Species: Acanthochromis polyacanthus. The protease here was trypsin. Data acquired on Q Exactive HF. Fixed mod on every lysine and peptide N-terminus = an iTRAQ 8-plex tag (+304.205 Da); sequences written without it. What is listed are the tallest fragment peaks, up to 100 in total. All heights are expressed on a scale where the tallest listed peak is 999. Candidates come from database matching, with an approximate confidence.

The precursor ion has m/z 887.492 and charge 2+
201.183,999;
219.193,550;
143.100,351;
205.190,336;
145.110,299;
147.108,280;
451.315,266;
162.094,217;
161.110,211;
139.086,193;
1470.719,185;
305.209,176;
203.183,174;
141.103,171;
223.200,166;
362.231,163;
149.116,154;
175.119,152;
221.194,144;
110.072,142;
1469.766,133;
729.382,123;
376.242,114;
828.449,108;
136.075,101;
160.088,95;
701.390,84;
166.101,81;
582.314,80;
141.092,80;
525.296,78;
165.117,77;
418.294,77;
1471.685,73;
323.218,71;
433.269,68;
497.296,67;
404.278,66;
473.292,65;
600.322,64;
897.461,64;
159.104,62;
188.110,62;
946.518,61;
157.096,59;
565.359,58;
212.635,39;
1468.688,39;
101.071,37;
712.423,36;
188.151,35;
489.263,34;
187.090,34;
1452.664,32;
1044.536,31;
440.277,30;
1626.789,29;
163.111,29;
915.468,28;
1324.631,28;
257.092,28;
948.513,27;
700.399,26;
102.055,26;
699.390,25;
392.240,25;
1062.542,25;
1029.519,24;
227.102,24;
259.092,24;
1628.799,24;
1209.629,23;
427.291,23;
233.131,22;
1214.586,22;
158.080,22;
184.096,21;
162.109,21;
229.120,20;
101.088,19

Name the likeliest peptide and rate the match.
GYGFVSFFNK
How sure: confident, 99%

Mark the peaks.
136.075,immonium Y
305.209,intact tag
362.231,b1
451.315,y1
497.296,a2
525.296,b2
565.359,y2
582.314,b3
701.390,a4
712.423,y3
729.382,b4
828.449,b5
897.461,b6-H2O
946.518,y5
1044.536,b7-H2O
1062.542,b7

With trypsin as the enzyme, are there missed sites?
No missed sites.